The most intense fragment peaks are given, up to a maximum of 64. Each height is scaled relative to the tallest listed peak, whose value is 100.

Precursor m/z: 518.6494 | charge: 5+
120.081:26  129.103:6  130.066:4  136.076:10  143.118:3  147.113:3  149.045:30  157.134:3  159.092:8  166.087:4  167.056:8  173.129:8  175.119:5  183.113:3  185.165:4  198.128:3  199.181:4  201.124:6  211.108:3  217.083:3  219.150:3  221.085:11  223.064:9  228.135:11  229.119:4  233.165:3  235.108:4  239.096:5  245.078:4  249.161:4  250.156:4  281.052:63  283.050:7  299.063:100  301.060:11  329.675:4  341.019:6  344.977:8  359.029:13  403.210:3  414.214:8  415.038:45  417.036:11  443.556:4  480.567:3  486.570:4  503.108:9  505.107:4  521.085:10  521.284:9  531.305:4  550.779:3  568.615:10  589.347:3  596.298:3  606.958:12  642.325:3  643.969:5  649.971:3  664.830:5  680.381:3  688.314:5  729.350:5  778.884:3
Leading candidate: LNWLDEDFVEHEKEFHGFAAR (prob. 99%)
Modifications: none; Molecular formula: C119H165N31O35; Theoretical neutral mass: 2588.2084 Da; Share of listed intensity explained: 22%; Backbone bonds with an ion: 14 of 20; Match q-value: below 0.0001
Ion assignments: 120.081 -> imm. F, 159.092 -> imm. W, 175.119 -> y1, 211.108 -> b2-NH3, 228.135 -> b2, 329.675 -> y6++, 403.210 -> y7++, 414.214 -> b3, 443.556 -> y11+++, 486.570 -> y12+++, 521.284 -> y5, 568.615 -> y14+++, 596.298 -> y10++, 606.958 -> y15+++, 642.325 -> b5, 649.971 -> y16+++, 664.830 -> y11++, 688.314 -> y17+++, 729.350 -> y12++, 778.884 -> y13++

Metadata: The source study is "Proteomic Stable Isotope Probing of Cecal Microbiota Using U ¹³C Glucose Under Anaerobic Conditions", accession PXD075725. Experimental condition: organism: mouse cecal microbiota; treatment: 100% U-13C glucose labelling; medium: deoxygenated M9 medium with 0.3 g/L sodium thioglycolate; setting: anaerobic incubation. The enzyme used for digestion was trypsin. Fragmentation by HCD; spectra measured on Orbitrap Fusion Lumos.